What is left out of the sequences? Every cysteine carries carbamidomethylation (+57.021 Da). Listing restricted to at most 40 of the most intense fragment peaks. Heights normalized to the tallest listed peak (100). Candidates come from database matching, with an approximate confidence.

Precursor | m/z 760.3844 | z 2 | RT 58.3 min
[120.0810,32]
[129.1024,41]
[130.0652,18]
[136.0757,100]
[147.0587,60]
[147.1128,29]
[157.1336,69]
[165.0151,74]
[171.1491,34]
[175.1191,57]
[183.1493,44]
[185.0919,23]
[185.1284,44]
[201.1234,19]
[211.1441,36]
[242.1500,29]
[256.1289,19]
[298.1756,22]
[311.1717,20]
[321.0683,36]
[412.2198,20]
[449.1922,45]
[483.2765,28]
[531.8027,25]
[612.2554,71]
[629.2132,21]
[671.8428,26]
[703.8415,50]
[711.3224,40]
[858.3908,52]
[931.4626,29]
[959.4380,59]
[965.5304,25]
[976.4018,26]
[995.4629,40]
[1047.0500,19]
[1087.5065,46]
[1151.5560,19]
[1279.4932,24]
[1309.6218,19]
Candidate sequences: {"LPSAGVGDM(ox)VMATVR": 0.60, "LPSAGVGDMVM(ox)ATVR": 0.40}
Protein: 60S ribosomal protein L23 (Esi_0174_0048, D8LGN4); Position in protein: 52-66
Assigned peaks (top candidate):
[120.0810,32] <?>
[129.1024,41] <?>
[130.0652,18] <?>
[136.0757,100] <?>
[147.0587,60] <?>
[147.1128,29] <?>
[157.1336,69] <?>
[165.0151,74] <?>
[171.1491,34] <?>
[175.1191,57] <y(1)>
[183.1493,44] <a(2)>
[185.0919,23] <?>
[185.1284,44] <?>
[201.1234,19] <?>
[211.1441,36] <b(2)>
[242.1500,29] <?>
[256.1289,19] <int PSA>
[298.1756,22] <b(3)>
[311.1717,20] <?>
[321.0683,36] <?>
[412.2198,20] <int PSAGV>
[449.1922,45] <?>
[483.2765,28] <?>
[531.8027,25] <?>
[612.2554,71] <?>
[629.2132,21] <?>
[671.8428,26] <y(14)-CH4SO^2>
[703.8415,50] <y(14)^2>
[711.3224,40] <?>
[858.3908,52] <?>
[931.4626,29] <y(9)-CH4SO>
[959.4380,59] <?>
[965.5304,25] <?>
[976.4018,26] <?>
[995.4629,40] <y(9)>
[1047.0500,19] <?>
[1087.5065,46] <?>
[1151.5560,19] <y(11)>
[1279.4932,24] <?>
[1309.6218,19] <y(13)>

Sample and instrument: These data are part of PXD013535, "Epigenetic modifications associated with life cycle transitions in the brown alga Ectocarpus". This one is from Ectocarpus siliculosus. Sample conditions: strain: Ec32; material: histones from isolated nuclei; extract: acid-extracted histones, SDS-PAGE gel band, protease digest. For digestion, trypsin was used. Fragment spectra were generated by HCD and measured on Q Exactive HF-X.